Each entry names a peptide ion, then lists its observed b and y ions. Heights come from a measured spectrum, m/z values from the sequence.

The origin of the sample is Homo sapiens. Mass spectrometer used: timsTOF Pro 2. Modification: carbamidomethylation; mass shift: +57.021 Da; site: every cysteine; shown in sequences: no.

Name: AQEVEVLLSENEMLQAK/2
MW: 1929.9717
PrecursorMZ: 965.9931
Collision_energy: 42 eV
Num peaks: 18
200.10 69 b2
218.15 51 y2
329.15 100 b3
346.21 71 y3
428.21 53 b4
459.29 27 y4
557.26 27 b5
590.33 51 y5
656.33 65 b6
719.38 27 y6
769.41 31 b7
833.42 29 y7
882.49 35 b8
962.46 34 y8
1049.49 92 y9
1162.58 62 y10
1275.66 34 y11
1503.77 16 y13

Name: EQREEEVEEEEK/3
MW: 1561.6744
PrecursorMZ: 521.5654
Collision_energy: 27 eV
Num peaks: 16
276.16 29 y2
401.17 16 b6 2+
405.20 37 y3
450.71 8 b7 2+
534.24 43 y4
653.29 79 y10 2+
663.28 100 y5
672.29 31 b5
717.32 31 y11 2+
762.35 10 y6
801.34 41 b6
891.39 9 y7
900.41 16 b7
1020.44 18 y8
1029.45 19 b8
1158.49 8 b9

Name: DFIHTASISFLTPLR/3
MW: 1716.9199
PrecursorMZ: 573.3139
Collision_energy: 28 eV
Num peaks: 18
288.20 16 y2
343.17 41 b6 2+
376.19 13 b3
385.26 100 y3
443.23 32 b8 2+
486.30 50 y4
486.74 30 b9 2+
513.25 20 b4
599.39 70 y5
614.29 17 b5
667.34 16 b12 2+
685.33 33 b6
746.46 14 y6
772.36 32 b7
833.49 15 y7
885.45 22 b8
972.48 15 b9
1119.55 12 b10

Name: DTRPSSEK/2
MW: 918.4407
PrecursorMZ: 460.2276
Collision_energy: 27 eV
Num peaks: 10
276.16 27 y2
363.19 26 y3
373.18 13 b3
450.22 16 y4
470.24 7 b4
547.27 41 y5
557.27 18 b5
644.30 52 b6
703.37 10 y6
773.34 100 b7

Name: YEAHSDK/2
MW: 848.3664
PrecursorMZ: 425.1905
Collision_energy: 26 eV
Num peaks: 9
293.11 19 b2
349.17 25 y3
364.15 12 b3
486.23 30 y4
501.21 8 b4
557.27 40 y5
588.24 9 b5
686.31 100 y6
703.27 8 b6

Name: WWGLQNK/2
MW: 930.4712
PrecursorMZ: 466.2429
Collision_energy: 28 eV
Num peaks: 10
261.16 36 y2
373.17 55 b2
389.21 49 y3
430.19 49 b3
502.30 90 y4
543.27 10 b4
559.32 89 y5
671.33 13 b5
745.40 100 y6
785.37 67 b6

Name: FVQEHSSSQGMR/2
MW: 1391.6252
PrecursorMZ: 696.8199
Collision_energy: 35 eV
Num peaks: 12
363.18 44 y3
375.20 100 b3
491.24 22 y4
504.25 75 b4
578.27 37 y5
641.30 32 b5
665.30 39 y6
728.34 28 b6
752.34 48 y7
889.39 43 y8
1018.44 20 y9
1146.50 37 y10

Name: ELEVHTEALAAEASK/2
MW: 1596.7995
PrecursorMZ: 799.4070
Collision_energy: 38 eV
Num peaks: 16
234.14 49 y2
372.18 96 b3
434.22 35 y4
471.24 13 b4
505.26 37 y5
608.30 12 b5
760.42 60 y8
838.39 25 b7
889.46 100 y9
909.43 26 b8
990.51 45 y10
1022.52 31 b9
1093.55 25 b10
1127.57 25 y11
1226.64 14 y12
1293.63 12 b12

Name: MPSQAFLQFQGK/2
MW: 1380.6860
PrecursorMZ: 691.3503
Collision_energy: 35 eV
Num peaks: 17
229.10 14 b2
316.13 57 b3
332.19 100 y3
444.19 47 b4
479.26 88 y4
515.23 30 b5
607.32 55 y5
662.30 81 b6
720.40 73 y6
775.38 34 b7
867.47 29 y7
903.44 13 b8
938.51 30 y8
1050.51 17 b9
1066.57 56 y9
1153.60 40 y10
1250.65 16 y11